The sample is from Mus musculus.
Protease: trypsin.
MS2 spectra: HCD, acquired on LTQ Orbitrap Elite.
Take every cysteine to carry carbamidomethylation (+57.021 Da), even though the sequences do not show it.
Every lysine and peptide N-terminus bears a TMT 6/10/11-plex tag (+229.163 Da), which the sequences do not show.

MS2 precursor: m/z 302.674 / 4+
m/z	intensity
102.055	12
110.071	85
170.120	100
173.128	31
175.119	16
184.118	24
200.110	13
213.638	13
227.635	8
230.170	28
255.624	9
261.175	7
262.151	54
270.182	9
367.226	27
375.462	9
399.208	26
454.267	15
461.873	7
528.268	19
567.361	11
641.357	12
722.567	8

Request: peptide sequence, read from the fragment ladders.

The neutral mass is 1206.667 Da for the 4+ precursor at m/z 302.674.

Here is the y series, read from the C-terminus and starting from water plus a proton (19.018):
y1 175.119: +156.101 = R
y2 262.151: +87.032 = S
y3 399.208: +137.057 = H
y4 528.268: +129.060 = E
y5 641.357: +113.089 = L/I
Delta (MH+ - last y): 566.32 = an unassigned stretch

Beginning at a proton (1.007), read the b ions from the N-terminus:
b1 367.226: +366.219 = H with the terminal +229.16
b2 454.267: +87.041 = S
b3 567.361: +113.094 = L/I

The matching peptide is HSLLEHSR; 1206.667 Da is its calculated mass. Caveat: nothing in these steps tells L from I.

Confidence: high
Peak annotations: 110.071 (H immonium), 262.151 (y2), 230.170 (cleaved tag), 367.226 (b1), 399.208 (y3), 184.118 (b1++), 528.268 (y4), 175.119 (y1), 454.267 (b2), 200.110 (y3++), 102.055 (E immonium), 641.357 (y5), 567.361 (b3), 255.624 (y4-H2O++), 227.635 (b2++)